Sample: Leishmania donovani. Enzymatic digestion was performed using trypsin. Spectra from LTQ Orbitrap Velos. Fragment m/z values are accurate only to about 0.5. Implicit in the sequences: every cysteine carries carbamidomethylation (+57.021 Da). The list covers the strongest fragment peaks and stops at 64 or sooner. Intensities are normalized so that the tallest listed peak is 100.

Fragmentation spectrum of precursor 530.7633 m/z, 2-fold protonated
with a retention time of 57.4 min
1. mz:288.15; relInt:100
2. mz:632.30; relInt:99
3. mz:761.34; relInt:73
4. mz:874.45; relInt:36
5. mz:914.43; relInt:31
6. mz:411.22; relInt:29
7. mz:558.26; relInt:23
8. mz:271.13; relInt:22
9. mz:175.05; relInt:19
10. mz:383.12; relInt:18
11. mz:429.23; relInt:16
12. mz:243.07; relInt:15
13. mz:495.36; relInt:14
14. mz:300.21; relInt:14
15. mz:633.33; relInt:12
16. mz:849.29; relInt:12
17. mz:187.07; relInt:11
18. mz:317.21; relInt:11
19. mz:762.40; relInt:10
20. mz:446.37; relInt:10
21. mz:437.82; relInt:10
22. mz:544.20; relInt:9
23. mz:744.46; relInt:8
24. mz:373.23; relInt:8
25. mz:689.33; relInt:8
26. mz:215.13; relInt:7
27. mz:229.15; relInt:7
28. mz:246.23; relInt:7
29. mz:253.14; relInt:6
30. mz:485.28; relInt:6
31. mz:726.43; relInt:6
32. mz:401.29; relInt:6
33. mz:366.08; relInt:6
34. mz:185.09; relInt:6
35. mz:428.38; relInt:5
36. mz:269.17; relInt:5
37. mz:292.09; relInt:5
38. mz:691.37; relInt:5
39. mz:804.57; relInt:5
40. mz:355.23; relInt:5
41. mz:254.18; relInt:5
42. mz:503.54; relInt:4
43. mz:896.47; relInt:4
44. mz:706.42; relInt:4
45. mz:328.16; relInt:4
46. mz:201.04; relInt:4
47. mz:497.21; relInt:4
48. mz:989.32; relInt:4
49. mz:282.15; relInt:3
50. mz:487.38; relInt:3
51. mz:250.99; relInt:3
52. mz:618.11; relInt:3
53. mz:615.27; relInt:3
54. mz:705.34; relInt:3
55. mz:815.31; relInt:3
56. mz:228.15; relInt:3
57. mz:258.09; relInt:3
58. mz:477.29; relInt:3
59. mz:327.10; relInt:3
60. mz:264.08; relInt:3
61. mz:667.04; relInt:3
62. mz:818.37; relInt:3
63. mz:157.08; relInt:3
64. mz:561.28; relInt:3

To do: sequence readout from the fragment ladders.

Precursor neutral mass is 1059.512 Da (m/z 530.7633, charge state 2+).

y series (read from the C-terminus; start 19.018, water plus a proton):
y2 246.23: +227.21 = maybe A + R, or K/Q + V, or L/I + N; order not shown
y3 317.21: +70.98 = A
y4 446.37: +129.16 = E
y? 632.30: +185.93 = maybe W, or A + D, or E + G, or S + V; order not shown
y? 761.34: +129.04 = E
y? 874.45: +113.11 = L/I
Subtract the last y ion from the whole peptide (MH+): 186.07 = maybe W, or A + D, or E + G, or S + V; order not shown

The b-ion series, read from the N-terminus, with a start of 1.007 (one proton):
b? 187.07: +186.06 = maybe W, or A + D, or E + G, or S + V; order not shown
b? 429.23: +242.16 = maybe E + L/I, or K/Q + N; order not shown
b? 544.20: +114.97 = D
b? 815.31: +271.11 = maybe D + R; order not shown
b? 914.43: +99.12 = V
Beyond the last b ion, up to the whole peptide (MH+, less water): 128.08 = K/Q

From b 544.20, y 446.37 and the neutral mass: 70.96 = A

Combined: [gap 186.06]LEDAEAV(K/Q). These steps give only the mass of each gap. I and L are not distinguished.

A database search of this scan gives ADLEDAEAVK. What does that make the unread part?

AD accounts for the 186.06 gap (calc. 186.064).
Total: 1059.508 Da calculated, 1059.512 Da from the precursor.

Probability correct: 99%
Peak labels:
246.23  y2 +VK
317.21  y3 +A
446.37  y4 +E
632.30  y6 +DA
761.34  y7 +E
874.45  y8 +L
437.82  y8^2+
495.36  y9^2+ +D
187.07  b2 +AD
429.23  b4 +LE
544.20  b5 +D
815.31  b8 +AEA
914.43  b9 +V
228.15  y2-H2O
229.15  y2-NH3
282.15  b3-H2O
411.22  b4-H2O
896.47  b9-H2O
401.29  a4
300.21  b3 or y3-NH3
633.33  y6 isotope
762.40  y7 isotope